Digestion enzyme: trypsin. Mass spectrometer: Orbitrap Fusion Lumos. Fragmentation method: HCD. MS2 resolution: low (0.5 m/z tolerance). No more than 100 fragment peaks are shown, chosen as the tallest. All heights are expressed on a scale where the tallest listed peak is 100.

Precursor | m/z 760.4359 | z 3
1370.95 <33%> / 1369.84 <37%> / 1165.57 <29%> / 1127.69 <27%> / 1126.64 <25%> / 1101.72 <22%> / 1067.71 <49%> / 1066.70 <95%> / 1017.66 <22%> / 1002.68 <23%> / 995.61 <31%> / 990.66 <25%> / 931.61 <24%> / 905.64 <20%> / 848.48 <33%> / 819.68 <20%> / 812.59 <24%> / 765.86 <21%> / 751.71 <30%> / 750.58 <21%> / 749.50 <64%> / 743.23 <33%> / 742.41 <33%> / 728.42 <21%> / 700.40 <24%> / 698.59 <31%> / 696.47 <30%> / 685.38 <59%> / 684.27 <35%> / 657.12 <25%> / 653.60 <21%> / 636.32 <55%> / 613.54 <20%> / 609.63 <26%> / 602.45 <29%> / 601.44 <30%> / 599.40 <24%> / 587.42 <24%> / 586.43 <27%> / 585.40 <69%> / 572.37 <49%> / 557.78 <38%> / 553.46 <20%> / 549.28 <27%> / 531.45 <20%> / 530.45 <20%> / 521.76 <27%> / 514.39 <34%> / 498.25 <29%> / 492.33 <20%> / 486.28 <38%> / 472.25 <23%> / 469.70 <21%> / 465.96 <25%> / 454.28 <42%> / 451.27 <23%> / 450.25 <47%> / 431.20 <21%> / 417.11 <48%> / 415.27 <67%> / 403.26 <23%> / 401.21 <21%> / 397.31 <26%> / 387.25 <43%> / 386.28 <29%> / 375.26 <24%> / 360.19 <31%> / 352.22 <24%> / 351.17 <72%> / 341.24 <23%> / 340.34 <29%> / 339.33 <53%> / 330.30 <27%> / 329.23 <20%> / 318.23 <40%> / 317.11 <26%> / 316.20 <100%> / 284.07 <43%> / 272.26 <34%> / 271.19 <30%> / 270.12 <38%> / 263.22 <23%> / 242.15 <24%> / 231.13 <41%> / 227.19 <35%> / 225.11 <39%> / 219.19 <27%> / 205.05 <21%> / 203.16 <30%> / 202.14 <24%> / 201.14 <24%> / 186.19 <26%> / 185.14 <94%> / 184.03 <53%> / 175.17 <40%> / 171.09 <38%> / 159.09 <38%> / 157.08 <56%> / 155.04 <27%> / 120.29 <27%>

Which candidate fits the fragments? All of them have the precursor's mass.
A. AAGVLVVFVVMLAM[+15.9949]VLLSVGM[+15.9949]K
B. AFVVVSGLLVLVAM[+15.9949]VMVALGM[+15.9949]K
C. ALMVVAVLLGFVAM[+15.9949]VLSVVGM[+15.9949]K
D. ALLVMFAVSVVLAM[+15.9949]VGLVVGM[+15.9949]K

Final answer: C, ALMVVAVLLGFVAM[+15.9949]VLSVVGM[+15.9949]K.

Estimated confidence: almost certain
Peak identities: {"y3": 351.17, "y4": 450.25, "y5": 549.28, "y6": 636.32, "y7": 749.50, "y7^2+": 375.26, "y8": 848.48, "y9": 995.61, "y10": 1066.70, "y11": 1165.57, "y12^2+": 657.12, "y13": 1369.84, "y13^2+": 685.38, "y14^2+": 742.41, "b2": 185.14, "b3": 316.20, "b4": 415.27, "b5": 514.39, "b6": 585.40, "b11^2+": 557.78, "b4-H2O": 397.31, "a2": 157.08, "y3 13C": 352.22, "b6 13C": 586.43, "y7 13C": 750.58, "y10 13C": 1067.71, "y13 13C": 1370.95}